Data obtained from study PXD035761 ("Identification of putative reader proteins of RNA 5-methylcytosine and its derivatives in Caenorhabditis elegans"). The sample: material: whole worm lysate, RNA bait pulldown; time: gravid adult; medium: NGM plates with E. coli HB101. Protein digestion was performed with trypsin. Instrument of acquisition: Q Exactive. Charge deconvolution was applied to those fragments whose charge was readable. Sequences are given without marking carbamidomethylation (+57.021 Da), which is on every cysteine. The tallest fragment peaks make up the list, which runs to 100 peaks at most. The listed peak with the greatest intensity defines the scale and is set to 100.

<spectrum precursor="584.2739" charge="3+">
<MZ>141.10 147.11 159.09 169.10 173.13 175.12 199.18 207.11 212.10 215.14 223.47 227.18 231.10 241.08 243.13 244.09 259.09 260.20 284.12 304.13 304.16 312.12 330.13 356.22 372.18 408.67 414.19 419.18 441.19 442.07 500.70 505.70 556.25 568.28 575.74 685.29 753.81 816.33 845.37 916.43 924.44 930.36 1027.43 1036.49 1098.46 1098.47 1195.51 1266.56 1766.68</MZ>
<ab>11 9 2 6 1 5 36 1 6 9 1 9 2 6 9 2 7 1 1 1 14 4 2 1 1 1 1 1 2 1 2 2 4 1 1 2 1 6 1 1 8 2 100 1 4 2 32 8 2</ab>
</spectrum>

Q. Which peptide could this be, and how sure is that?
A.
* IIEEAPAPNMEHDT(fo)R, probability 0.90

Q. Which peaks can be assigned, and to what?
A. 175.12 is y1+ | 304.16 is y2+ | 419.18 is y3+ | 556.25 is y4+ | 685.29 is y5+ | 816.33 is y6+ | 408.67 is y6++ | 930.36 is y7+ | 1027.43 is y8+ | 1098.47 is y9+ | 1195.51 is y10+ | 1266.56 is y11+ | 227.18 is b2+ | 356.22 is b3+ | 505.70 is y8-NH3++ | 753.81 is y13-H2O++ | 199.18 is a2+ | 141.10 is int AP-CO | 169.10 is int AP | 212.10 is int PN | 215.14 is int IE-CO | 231.10 is int EE-CO | 241.08 is int EE-H2O | 243.13 is int IE | 259.09 is int EE | 312.12 is int EEA-H2O | 330.13 is int EEA | 372.18 is int IEE

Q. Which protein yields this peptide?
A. Methylcrotonoyl-CoA carboxylase subunit alpha, mitochondrial (mccc-1, O45430), residues 255 to 269.

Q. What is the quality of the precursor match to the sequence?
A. That is an error of +0.4 ppm, since the calculated m/z is 584.2737.

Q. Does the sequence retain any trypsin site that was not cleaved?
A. No missed sites.